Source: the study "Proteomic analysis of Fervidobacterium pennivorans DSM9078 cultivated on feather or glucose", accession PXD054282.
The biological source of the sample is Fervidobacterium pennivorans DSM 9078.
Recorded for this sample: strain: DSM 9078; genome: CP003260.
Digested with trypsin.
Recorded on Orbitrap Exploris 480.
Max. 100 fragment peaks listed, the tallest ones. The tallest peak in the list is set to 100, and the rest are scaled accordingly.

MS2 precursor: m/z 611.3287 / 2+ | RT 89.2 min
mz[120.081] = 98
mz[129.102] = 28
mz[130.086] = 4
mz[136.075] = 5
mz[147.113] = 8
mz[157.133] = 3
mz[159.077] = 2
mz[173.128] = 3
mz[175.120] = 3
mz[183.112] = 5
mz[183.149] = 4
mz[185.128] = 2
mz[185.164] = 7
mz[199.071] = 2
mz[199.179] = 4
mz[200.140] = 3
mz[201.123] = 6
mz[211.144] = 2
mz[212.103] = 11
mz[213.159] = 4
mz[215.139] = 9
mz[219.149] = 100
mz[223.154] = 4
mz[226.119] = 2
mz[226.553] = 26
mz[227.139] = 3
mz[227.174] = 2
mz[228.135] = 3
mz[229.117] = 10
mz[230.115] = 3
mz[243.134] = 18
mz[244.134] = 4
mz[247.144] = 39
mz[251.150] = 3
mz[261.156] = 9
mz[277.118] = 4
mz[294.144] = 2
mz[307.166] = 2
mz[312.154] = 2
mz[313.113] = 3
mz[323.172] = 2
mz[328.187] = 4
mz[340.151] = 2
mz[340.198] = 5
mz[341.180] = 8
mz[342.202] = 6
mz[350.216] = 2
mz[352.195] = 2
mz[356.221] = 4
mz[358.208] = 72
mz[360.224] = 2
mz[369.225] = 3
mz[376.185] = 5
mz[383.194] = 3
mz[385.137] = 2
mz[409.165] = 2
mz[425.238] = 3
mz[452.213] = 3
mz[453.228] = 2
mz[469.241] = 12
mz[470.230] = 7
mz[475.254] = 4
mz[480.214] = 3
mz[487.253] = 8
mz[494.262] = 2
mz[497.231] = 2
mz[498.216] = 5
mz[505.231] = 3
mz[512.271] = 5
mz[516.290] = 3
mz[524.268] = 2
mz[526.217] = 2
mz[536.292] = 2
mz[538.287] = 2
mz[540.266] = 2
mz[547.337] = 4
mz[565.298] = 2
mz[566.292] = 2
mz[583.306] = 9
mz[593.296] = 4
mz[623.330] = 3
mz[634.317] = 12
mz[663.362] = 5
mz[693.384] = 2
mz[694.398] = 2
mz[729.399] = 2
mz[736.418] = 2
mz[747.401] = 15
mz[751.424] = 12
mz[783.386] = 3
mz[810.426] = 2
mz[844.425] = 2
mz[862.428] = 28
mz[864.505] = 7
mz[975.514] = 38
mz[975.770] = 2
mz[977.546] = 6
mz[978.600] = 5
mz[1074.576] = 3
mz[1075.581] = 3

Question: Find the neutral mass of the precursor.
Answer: 1220.643 Da. Working: subtract the proton mass 1.00728 from the m/z, then multiply by 2.

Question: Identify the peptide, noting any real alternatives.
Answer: FVIDLFEPNK, 99%

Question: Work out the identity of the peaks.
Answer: 147.113 -> y1, 261.156 -> y2, 358.208 -> y3, 487.253 -> y4, 634.317 -> y5, 747.401 -> y6, 862.428 -> y7, 975.514 -> y8, 1074.576 -> y9, 247.144 -> b2, 360.224 -> b3, 475.254 -> b4, 129.102 -> y1-H2O, 130.086 -> y1-NH3, 340.198 -> y3-H2O, 341.180 -> y3-NH3, 469.241 -> y4-H2O, 729.399 -> y6-H2O, 844.425 -> y7-H2O, 219.149 -> a2, 185.164 -> VI-CO internal, 201.123 -> ID-CO internal, 212.103 -> PN internal, 213.159 -> VI internal, 229.117 -> ID internal, 277.118 -> FE internal, 328.187 -> VID internal, 342.202 -> IDL internal, 376.185 -> DLF internal, 505.231 -> DLFE internal, 120.081 -> immonium F, 1075.581 -> y9 iso1

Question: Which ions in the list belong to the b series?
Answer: b2, b3 and b4.

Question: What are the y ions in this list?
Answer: y1, y2, y3, y4, y5, y6, y7, y8 and y9.